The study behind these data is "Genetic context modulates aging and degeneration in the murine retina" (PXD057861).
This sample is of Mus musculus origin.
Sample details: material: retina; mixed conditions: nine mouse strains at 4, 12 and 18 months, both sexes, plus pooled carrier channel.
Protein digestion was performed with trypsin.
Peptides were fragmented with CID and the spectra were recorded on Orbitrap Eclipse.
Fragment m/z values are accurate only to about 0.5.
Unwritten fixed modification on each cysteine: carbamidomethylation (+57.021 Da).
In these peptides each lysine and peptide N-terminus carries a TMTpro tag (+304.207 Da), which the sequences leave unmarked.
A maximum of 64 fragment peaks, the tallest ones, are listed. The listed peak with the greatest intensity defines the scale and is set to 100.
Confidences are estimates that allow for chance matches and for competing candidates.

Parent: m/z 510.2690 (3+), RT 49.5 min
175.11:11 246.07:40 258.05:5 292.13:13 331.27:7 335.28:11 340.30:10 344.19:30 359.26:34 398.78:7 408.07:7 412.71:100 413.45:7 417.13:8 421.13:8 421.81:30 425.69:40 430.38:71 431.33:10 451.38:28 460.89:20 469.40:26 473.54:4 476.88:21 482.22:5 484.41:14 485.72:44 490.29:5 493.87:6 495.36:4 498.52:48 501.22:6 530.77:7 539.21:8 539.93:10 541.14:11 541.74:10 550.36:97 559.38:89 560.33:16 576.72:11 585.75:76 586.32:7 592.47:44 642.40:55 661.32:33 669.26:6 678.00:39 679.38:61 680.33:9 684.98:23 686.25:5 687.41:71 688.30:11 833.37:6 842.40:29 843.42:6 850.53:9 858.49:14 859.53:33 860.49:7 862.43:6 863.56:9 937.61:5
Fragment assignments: 175.11 [y1], 246.07 [y2], 359.26 [y3], 430.38 [y4], 559.38 [y5], 687.41 [y6], 344.19 [y6^2], 850.53 [y7], 425.69 [y7^2], 937.61 [y8], 469.40 [y8^2], 592.47 [b3], 679.38 [b4], 842.40 [b5], 421.81 [b5^2], 485.72 [b6^2], 550.36 [b7^2], 585.75 [b8^2], 642.40 [b9^2], 678.00 [b10^2], 335.28 [y6-H2O^2], 412.71 [b5-H2O^2], 476.88 [b6-H2O^2], 431.33 [y4 13C], 560.33 [y5 13C], 680.33 [b4 13C], 688.30 [y6 13C], 843.42 [b5 13C]
Top candidate: ESASYQEALAR
Chance of being right: 0.99
Modifications: only the fixed ones
Calculated mass: 1527.7854 Da
Error: -0.1 ppm
Bond coverage: 8 of 10
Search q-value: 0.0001
Protein's organism: Mus musculus
Neutral mass: 1527.785 Da